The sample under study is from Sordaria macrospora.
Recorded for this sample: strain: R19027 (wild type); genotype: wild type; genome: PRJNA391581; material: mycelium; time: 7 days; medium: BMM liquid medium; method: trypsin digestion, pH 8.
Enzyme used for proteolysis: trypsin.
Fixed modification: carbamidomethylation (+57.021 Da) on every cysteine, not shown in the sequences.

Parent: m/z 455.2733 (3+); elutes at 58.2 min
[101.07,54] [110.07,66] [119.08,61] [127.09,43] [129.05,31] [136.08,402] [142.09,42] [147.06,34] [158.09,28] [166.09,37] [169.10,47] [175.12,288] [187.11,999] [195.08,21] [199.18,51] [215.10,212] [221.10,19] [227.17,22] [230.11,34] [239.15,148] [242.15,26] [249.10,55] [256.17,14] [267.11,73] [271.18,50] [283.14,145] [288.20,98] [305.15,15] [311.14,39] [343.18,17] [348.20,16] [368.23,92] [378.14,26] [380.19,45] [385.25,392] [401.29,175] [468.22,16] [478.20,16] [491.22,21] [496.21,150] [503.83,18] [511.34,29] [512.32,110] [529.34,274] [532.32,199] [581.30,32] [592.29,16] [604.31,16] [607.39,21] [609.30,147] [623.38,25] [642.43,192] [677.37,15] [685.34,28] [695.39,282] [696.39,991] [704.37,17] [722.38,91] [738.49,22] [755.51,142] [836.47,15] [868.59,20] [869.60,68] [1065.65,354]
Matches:
1. TQEHILLQLLR	0.99
Mods: none
Chemical formula: C61H106N18O17
Calculated monoisotopic mass: 1362.7983 Da
Precursor mass error: -0.2 ppm
Share of listed intensity explained: 29%
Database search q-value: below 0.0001
Organism: Sordaria macrospora
Peak assignments: imm. Q = 101.07; imm. H = 110.07; y1-NH3 = 158.09; y1 = 175.12; b2 = 230.11; y2-NH3 = 271.18; y2 = 288.20; b5^2+ = 305.15; int(EHI) = 380.19; y3 = 401.29; a4 = 468.22; b4-H2O = 478.20; b4 = 496.21; y4-H2O = 511.34; y4-NH3 = 512.32; y4 = 529.34; a5 = 581.30; b5 = 609.30; y5 = 642.43; b6-H2O = 704.37; b6 = 722.38; y6-NH3 = 738.49; y6 = 755.51